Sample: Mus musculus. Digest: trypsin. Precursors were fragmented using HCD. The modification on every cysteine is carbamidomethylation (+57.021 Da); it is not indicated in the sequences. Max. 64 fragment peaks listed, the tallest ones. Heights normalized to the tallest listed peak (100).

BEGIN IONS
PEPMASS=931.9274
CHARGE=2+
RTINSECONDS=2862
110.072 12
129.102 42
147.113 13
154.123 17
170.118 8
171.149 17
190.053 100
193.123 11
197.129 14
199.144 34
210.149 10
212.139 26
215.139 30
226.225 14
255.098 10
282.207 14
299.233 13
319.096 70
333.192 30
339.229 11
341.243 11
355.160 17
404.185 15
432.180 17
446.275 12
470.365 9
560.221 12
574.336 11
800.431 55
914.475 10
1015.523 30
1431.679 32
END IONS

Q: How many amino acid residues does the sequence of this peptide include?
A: Its length is 15 residues.

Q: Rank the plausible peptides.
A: {"[+42.0106]-M[+15.9949]EISDDVTNPEQLWK": 0.99}

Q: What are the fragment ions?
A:
- 147.113: y1
- 333.192: y2
- 446.275: y3
- 574.336: y4
- 800.431: y6
- 914.475: y7
- 1015.523: y8
- 1431.679: y12
- 190.053: b1
- 319.096: b2
- 432.180: b3
- 129.102: y1-H2O
- 255.098: b2-CH4SO
- 404.185: a3
- 355.160: PEQ internal

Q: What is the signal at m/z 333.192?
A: That peak, m/z 333.192, is y2: the last 2 residues (WK), charge 1+.

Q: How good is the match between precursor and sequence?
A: The m/z should be 931.9275 in theory, so the error is -0.1 ppm.

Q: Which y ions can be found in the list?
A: y1, y2, y3, y4, y6, y7, y8 and y12.

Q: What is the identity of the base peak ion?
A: m/z 190.053 is b1: the first residue (M), charge 1+.